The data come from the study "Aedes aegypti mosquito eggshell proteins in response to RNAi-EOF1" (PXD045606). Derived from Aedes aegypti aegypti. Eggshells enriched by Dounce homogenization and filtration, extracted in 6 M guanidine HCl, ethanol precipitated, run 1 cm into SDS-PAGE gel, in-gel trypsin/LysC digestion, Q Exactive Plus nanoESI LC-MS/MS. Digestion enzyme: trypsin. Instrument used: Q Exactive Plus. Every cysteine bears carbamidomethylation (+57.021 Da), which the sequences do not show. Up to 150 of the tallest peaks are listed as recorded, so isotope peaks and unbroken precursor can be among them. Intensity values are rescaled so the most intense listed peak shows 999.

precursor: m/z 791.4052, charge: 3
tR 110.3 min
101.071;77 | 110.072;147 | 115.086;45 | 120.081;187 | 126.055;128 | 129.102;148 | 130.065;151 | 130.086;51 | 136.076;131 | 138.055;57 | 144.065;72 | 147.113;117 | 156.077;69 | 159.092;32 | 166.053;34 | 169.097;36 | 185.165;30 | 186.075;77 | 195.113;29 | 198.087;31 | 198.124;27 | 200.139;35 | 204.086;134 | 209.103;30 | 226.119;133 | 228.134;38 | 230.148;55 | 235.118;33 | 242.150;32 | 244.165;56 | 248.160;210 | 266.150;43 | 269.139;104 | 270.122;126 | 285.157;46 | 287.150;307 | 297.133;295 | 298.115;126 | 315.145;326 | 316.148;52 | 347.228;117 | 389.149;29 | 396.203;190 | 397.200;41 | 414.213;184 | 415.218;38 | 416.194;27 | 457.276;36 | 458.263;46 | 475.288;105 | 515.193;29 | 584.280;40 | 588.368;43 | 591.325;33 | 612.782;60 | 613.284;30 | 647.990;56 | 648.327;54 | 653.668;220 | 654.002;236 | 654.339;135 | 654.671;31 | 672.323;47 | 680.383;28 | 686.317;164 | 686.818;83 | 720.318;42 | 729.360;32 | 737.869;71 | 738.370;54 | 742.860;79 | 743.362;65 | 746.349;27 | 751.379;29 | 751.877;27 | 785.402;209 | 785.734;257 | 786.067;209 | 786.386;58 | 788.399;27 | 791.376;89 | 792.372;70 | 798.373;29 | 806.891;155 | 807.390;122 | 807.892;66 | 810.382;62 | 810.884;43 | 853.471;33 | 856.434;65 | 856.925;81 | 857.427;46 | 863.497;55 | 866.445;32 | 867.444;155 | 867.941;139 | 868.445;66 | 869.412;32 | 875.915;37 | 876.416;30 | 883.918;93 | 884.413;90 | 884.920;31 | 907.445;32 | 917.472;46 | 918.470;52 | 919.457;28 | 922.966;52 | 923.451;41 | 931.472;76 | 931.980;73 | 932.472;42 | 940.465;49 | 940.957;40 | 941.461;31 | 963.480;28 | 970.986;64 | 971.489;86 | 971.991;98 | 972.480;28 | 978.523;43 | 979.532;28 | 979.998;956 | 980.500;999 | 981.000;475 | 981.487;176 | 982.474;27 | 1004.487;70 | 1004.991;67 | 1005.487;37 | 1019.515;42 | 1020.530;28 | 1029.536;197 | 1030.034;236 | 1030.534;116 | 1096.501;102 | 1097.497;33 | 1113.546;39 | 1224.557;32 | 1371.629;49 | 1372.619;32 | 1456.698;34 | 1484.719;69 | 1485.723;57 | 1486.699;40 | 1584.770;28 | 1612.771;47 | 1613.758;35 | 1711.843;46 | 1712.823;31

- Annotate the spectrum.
  y1 (147.113) | y2 (248.160) | y3 (347.228) | y4 (475.288) | y5 (588.368) | y7 (863.497) | y8 (978.523) | y15++ (867.444) | y16++ (931.472) | y17++ (979.998) | y17+++ (653.668) | y18++ (1029.536) | b2 (315.145) | b3 (414.213) | b19++ (1113.546) | y1-H2O (129.102) | y1-NH3 (130.086) | y2-H2O (230.148) | y4-H2O (457.276) | y4-NH3 (458.263) | y16-NH3++ (922.966) | y17-H2O++ (970.986) | y17-NH3++ (971.489) | b2-H2O (297.133) | b2-NH3 (298.115) | b3-H2O (396.203) | b13-H2O++ (746.349) | b14-H2O++ (810.382) | b15-H2O++ (883.918) | b16-H2O++ (940.465) | b17-H2O++ (1004.487) | a1 (101.071) | a2 (287.150) | prec-H2O+++ (785.402) | internal PQ-CO (198.124) | internal QV-CO (200.139) | internal PQ (226.119) | internal QV (228.134) | internal QL (242.150) | internal PQGQLR (680.383) | imm. F (120.081) | imm. W (159.092) | b2 isotope (316.148) | b3 isotope (415.218) | y17+++ isotope (654.002) | y17+++ 2nd isotope (654.339) | y17+++ 3rd isotope (654.671) | prec-H2O+++ isotope (785.734) | prec-H2O+++ 2nd isotope (786.067) | b14-H2O++ isotope (810.884) | y15++ isotope (867.941) | y15++ 2nd isotope (868.445) | b15-H2O++ isotope (884.413) | b15-H2O++ 2nd isotope (884.920) | y16++ isotope (931.980) | y17-NH3++ isotope (971.991) | y8 isotope (979.532) | y17++ isotope (980.500) | y17++ 2nd isotope (981.000) | b17-H2O++ isotope (1004.991) | b17-H2O++ 2nd isotope (1005.487) | y18++ isotope (1030.034) | y18++ 2nd isotope (1030.534)

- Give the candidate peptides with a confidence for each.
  {"QWVPQGQLRGEDDQFIQVTK": "99%"}